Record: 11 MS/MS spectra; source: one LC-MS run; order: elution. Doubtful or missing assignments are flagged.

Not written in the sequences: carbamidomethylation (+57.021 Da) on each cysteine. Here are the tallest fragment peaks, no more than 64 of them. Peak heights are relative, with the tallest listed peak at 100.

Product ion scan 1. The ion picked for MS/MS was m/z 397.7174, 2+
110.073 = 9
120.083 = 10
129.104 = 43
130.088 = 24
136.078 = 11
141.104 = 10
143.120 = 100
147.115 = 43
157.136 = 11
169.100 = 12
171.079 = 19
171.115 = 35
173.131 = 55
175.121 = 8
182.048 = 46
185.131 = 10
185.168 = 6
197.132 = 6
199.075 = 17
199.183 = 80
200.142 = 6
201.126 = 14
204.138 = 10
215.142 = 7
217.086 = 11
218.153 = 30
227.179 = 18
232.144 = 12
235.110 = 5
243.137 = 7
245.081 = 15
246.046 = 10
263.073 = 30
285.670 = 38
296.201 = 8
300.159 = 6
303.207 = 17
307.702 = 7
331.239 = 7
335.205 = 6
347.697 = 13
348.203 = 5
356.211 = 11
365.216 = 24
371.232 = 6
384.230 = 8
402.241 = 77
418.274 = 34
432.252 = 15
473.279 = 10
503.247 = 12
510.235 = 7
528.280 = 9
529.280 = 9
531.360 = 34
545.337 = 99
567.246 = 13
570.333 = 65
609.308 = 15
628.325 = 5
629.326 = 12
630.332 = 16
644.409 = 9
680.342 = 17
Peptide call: DM(ox)ISIAK isolated at M+1 0.99
Peak annotations:
mz,ion
147.115,y1
129.104,y1-H2O
531.360,y5
418.274,y4
218.153,y2
263.073,b2
365.216,precursor-CH4SO++
130.088,y1-NH3
199.075,b2-CH4SO
201.126,y2-NH3
331.239,y3
200.142,y2-H2O

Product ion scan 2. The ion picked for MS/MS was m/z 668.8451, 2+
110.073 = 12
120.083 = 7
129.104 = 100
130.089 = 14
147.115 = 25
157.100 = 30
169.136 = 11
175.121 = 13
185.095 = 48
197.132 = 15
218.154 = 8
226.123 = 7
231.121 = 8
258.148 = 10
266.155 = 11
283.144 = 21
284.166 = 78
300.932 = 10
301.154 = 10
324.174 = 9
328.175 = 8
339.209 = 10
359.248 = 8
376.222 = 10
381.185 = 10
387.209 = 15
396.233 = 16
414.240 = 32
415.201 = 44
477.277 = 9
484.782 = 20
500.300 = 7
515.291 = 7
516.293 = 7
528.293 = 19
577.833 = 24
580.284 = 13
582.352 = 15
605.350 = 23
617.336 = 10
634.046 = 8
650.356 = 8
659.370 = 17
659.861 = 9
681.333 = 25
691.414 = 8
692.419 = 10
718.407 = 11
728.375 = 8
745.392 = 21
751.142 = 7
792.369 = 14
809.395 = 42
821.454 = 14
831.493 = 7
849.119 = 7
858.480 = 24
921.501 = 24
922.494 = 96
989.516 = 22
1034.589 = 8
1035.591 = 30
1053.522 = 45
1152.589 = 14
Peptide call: SPVMIQTSM(ox)GAAK 0.99
Peak annotations:
mz,ion
129.104,y1-H2O
284.166,b3
185.095,b2
1053.522,y10
809.395,y8
157.100,a2
147.115,y1
681.333,y7
858.480,y9-CH4SO
745.392,y8-CH4SO
528.293,b5
1152.589,y11
792.369,y8-NH3
130.089,y1-NH3
580.284,y6
266.155,b3-H2O
617.336,y7-CH4SO
218.154,y2
328.175,int. PVM
500.300,a5

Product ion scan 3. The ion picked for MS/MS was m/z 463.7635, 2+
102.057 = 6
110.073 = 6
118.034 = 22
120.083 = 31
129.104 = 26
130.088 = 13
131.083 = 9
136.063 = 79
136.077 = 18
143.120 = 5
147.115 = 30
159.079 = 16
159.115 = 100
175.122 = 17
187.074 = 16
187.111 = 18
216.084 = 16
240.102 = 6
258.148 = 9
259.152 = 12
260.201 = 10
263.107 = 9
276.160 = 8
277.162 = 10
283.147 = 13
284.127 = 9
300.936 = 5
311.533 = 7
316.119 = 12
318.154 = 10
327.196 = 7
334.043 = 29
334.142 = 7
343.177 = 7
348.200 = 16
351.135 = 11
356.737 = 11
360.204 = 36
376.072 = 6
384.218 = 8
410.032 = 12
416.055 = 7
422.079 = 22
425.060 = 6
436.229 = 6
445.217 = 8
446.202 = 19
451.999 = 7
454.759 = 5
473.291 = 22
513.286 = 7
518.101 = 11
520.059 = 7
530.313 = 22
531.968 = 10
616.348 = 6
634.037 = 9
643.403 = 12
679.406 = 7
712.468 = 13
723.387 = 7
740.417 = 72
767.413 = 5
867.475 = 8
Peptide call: SVN(-nh3)IGIANR 0.75
Peak annotations:
mz,ion
159.115,a2
740.417,y7
360.204,y3
473.291,y4
530.313,y5
187.111,b2
175.122,y1
643.403,y6
284.127,b3
513.286,y5-NH3
723.387,y7-NH3
343.177,y3-NH3
436.229,b5-H2O
454.759,precursor-H2O++

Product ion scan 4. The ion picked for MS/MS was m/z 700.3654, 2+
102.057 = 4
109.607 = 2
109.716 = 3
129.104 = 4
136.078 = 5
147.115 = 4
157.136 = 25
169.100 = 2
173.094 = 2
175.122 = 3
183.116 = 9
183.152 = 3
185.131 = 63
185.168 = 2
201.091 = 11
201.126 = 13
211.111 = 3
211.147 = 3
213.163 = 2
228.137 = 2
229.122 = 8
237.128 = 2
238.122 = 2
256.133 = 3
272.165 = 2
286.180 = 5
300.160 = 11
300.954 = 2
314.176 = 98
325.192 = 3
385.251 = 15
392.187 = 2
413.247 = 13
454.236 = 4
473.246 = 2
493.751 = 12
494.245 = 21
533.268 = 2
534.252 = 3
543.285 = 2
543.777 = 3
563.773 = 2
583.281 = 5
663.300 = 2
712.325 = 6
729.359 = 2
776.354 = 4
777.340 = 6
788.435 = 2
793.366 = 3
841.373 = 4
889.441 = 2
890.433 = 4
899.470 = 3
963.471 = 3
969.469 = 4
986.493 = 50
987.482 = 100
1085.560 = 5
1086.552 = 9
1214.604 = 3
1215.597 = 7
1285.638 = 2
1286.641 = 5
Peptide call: IAEVPLNEEEQ(deam)K 0.65 / IAEVPLN(deam)EEEQK 0.20
Too few site-determining ions to place the modification firmly.
Peak annotations (first sequence):
mz,ion
987.482,y8
314.176,b3
185.131,b2
157.136,a2
494.245,y8++
385.251,a4
201.126,int. EV-CO
413.247,b4
300.160,int. AEV
201.091,int. AE
1086.552,y9
229.122,int. EV
1215.597,y10
777.340,y6
712.325,int. PLNEEE
583.281,int. PLNEE
1286.641,y11
286.180,a3
129.104,y1-H2O
147.115,y1
890.433,y7
969.469,y8-H2O
102.057,imm. E
454.236,int. PLNE
543.777,y9++
211.111,int. EV-H2O
183.152,int. PL-CO
534.252,y4
325.192,int. PLN
211.147,int. PL
663.300,y5
228.137,int. LN
173.094,int. AE-CO

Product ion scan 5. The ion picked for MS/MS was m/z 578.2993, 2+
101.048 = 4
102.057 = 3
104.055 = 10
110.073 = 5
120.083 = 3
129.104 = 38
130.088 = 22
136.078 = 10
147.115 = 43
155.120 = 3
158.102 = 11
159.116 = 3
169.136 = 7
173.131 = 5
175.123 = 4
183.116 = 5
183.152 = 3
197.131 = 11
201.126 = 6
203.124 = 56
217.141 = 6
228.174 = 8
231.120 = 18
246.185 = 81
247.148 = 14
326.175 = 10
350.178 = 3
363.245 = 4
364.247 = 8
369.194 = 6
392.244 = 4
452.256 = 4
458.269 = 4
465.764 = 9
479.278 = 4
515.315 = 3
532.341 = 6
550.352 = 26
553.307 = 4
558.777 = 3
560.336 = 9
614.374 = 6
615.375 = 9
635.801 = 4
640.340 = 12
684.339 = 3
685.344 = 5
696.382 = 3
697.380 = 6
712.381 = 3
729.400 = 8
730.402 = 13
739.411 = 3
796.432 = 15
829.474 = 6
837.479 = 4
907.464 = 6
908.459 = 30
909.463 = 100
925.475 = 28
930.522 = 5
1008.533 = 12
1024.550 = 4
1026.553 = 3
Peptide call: MVEGVSTGFTK 0.99
Peak annotations:
mz,ion
203.124,a2
147.115,y1
129.104,y1-H2O
925.475,y9
130.088,y1-NH3
231.120,b2
796.432,y8
640.340,y6
104.055,imm. M
907.464,y9-H2O
1024.550,y10
452.256,y4
553.307,y5
102.057,imm. E
739.411,y7
120.083,imm. F

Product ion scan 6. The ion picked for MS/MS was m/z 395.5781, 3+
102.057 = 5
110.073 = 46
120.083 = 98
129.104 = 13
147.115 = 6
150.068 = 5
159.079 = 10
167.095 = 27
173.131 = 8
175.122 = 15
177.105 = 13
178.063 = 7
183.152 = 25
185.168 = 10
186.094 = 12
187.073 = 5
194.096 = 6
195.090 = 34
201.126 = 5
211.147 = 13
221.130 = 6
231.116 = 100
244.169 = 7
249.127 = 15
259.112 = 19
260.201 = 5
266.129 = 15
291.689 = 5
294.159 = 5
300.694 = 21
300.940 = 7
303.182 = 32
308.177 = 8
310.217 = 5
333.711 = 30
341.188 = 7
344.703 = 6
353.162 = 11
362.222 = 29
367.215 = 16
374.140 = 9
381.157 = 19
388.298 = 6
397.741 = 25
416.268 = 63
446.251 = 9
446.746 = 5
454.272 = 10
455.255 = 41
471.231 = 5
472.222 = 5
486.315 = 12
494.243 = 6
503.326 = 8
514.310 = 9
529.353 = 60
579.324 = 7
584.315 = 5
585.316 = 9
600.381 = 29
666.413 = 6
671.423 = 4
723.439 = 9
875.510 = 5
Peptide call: PIVGFAPDKLK 0.98
Peak annotations:
mz,ion
120.083,imm. F
600.381,y5
183.152,a2
300.694,y5++
129.104,y1-H2O
211.147,b2
486.315,a5
454.272,int. PDKL
514.310,b5
503.326,y4
341.188,int. PDK
388.298,y3
147.115,y1
291.689,y5-H2O++
310.217,b3
260.201,y2
875.510,y8
671.423,y6

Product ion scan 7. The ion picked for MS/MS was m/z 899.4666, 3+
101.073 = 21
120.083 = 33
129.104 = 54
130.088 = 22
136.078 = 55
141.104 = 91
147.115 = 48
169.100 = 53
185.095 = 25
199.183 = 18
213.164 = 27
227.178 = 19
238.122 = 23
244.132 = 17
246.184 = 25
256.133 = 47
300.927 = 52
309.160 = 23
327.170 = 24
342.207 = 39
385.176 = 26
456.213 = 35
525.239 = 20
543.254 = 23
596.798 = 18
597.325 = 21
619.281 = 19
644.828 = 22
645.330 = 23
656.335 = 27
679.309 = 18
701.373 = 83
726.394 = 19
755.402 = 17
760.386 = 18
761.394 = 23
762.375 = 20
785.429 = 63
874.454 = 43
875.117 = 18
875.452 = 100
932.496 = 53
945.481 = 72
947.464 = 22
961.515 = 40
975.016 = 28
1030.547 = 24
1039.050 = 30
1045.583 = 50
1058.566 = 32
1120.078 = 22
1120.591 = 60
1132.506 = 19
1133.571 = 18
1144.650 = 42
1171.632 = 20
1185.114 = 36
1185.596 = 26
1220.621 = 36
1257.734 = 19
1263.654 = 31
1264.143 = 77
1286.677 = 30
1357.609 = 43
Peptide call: APSAEYQTVFADKDLLANYSTYVK isolated at M+2 0.98
Peak annotations:
mz,ion
875.452,b16++
141.104,a2
945.481,y8
136.078,imm. Y
129.104,y1-H2O
169.100,b2
147.115,y1
256.133,b3
874.454,y15++
342.207,int. DLL
456.213,b5
120.083,imm. F
1058.566,y9
1263.654,y22++
1286.677,y11
385.176,int. PSAE
246.184,y2
327.170,b4
761.394,y6 isotope
238.122,b3-H2O
309.160,b4-H2O
947.464,b9
130.088,y1-NH3
1120.078,y19++
597.325,y5
101.073,imm. Q
762.375,b14++
1171.632,y10
619.281,b6
760.386,y6
875.117,y23+++

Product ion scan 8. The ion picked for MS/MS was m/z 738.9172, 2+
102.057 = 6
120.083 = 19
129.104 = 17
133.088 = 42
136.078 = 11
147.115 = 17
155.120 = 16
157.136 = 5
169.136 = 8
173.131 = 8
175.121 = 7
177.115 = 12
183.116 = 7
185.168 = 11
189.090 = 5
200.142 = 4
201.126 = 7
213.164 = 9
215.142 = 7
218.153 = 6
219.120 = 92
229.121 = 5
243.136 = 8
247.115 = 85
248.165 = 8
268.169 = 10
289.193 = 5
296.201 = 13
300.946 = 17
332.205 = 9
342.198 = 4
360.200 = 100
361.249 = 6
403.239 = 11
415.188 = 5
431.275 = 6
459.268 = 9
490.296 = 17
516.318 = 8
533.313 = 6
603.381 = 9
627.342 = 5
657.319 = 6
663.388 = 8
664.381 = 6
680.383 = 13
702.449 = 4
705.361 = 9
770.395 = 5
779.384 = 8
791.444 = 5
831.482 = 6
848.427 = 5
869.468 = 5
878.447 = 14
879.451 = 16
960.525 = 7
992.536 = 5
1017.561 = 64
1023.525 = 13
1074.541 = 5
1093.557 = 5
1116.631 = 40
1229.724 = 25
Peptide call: M(ox)VLVGEEVIELTK isolated at M+1 0.99
Peak annotations:
mz,ion
360.200,b3
219.120,a2
247.115,b2
1017.561,y9
1116.631,y10
1229.724,y11
129.104,y1-H2O
490.296,y4
147.115,y1
296.201,b3-CH4SO
185.168,int. VL-CO
213.164,int. VL
332.205,a3
459.268,b4
603.381,y5
243.136,int. IE
248.165,y2
215.142,int. LT
201.126,int. EV-CO
183.116,b2-CH4SO
102.057,imm. E
361.249,y3
431.275,a4
415.188,int. VGEE
229.121,int. EV
702.449,y6

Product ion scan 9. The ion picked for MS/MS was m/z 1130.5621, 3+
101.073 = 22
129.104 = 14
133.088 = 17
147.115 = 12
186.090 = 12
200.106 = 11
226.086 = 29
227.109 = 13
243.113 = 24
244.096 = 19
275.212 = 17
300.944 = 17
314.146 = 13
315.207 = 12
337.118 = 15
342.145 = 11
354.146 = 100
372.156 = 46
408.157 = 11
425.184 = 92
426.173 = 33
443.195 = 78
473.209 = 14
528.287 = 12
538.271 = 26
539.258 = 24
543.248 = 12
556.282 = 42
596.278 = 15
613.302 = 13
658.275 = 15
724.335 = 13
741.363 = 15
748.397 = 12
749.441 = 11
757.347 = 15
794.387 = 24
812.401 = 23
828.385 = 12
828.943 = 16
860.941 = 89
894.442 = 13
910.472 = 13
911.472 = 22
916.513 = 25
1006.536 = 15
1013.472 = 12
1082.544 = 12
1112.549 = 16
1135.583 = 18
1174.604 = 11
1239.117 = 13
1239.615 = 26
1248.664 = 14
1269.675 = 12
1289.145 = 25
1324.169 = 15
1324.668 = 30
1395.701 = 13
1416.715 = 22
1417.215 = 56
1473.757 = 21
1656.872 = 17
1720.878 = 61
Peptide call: ENQALGQAVEN(deam)AEVDVPEVM(ox)IEQETEMLKK isolated at M+1 0.70 / ENQALGQAVENAEVDVPEVM(ox)IEQETEMLKK isolated at M+2 0.20
Deamidation and a 13C precursor both add about 1 Da.
Peak annotations (first sequence):
mz,ion
354.146,b3-H2O
425.184,b4-H2O
860.941,y14++
443.195,b4
1720.878,y14
372.156,b3
556.282,b5
426.173,b4-NH3
1324.668,y23++
226.086,b2-H2O
1239.615,y21++
538.271,b5-H2O
1289.145,y22++
243.113,int. NQ
794.387,b8-H2O
539.258,b5-NH3
812.401,b8
101.073,imm. Q
911.472,b9
244.096,b2
1135.583,y9
275.212,y2
1656.872,y14-CH4SO
828.943,y14-CH4SO++
741.363,b7
596.278,b6-NH3
1006.536,y8
1248.664,y10
129.104,y1-H2O
613.302,b6
894.442,b9-NH3
1395.701,y11
910.472,y15++
724.335,b7-NH3
528.287,a5
186.090,int. GQ
147.115,y1
749.441,y6
200.106,int. QA

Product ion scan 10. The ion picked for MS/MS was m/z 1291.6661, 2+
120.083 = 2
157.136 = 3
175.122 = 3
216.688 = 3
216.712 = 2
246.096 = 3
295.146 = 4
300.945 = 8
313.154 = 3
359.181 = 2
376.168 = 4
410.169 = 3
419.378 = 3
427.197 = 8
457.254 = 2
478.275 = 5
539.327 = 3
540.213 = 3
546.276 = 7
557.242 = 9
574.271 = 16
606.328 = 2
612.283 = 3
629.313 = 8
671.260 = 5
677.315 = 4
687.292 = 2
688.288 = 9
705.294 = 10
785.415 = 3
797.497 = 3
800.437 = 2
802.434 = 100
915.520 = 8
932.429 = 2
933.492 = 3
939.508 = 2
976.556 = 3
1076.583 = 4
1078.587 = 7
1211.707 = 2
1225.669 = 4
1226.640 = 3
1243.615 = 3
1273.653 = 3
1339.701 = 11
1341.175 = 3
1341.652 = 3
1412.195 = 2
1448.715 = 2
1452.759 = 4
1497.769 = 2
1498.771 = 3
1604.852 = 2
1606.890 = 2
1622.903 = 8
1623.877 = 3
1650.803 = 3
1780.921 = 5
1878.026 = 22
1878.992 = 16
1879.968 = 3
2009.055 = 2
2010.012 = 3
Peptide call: PTNNFMPSAGLINFYLPPGGYGVR 0.90
Peak annotations:
mz,ion
802.434,y8
1878.026,y18
574.271,b5
1339.701,y12
705.294,b6
688.288,b6-NH3
557.242,b5-NH3
427.197,b4
915.520,y9
1622.903,y15
1078.587,y10
546.276,a5
1780.921,y17
376.168,int. NNF
1452.759,y13
677.315,a6
1225.669,y11
295.146,b3-H2O
1243.615,b12
313.154,b3
785.415,y8-NH3
539.327,int. PSAGLI
410.169,b4-NH3
1650.803,b15-NH3
175.122,y1
120.083,imm. F
687.292,b6-H2O
2009.055,y19
939.508,y18++

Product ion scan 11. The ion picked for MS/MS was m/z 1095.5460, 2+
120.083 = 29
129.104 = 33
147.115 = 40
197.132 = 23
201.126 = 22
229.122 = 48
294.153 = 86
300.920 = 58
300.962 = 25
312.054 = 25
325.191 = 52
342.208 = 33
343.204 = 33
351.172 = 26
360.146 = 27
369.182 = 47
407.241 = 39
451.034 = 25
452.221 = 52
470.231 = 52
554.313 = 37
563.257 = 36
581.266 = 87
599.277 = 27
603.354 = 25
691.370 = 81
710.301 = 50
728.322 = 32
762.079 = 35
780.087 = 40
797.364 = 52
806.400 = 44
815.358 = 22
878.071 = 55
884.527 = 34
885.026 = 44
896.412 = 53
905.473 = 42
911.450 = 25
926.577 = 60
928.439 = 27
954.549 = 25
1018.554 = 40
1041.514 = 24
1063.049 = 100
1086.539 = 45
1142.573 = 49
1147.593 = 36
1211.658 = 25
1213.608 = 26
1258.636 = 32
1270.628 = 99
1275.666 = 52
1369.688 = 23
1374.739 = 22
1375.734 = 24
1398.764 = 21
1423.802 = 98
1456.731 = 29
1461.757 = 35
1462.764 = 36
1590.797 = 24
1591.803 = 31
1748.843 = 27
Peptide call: GVSVVYESVGATLMSSFEATR 0.90
Peak annotations:
mz,ion
1270.628,y12
325.191,b4-H2O
1142.573,y10
1086.539,precursor-H2O++
1462.764,b15-H2O
343.204,b4
129.104,a2
120.083,imm. F
1456.731,y14
1748.843,y16
928.439,y8
1213.608,y11
1041.514,y9
1375.734,b14-H2O
1369.688,y13

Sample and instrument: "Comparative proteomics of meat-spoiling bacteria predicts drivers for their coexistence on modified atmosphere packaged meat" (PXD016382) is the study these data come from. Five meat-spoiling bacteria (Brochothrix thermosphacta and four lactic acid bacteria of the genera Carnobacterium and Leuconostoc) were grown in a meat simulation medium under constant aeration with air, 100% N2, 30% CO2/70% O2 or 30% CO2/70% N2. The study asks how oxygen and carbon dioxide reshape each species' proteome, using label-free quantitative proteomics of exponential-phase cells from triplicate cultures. The sample: material: bacterial cells; medium: meat simulation medium; time: exponential growth phase. The digesting enzyme was trypsin. How were the spectra acquired? On Q Exactive HF-X, using HCD.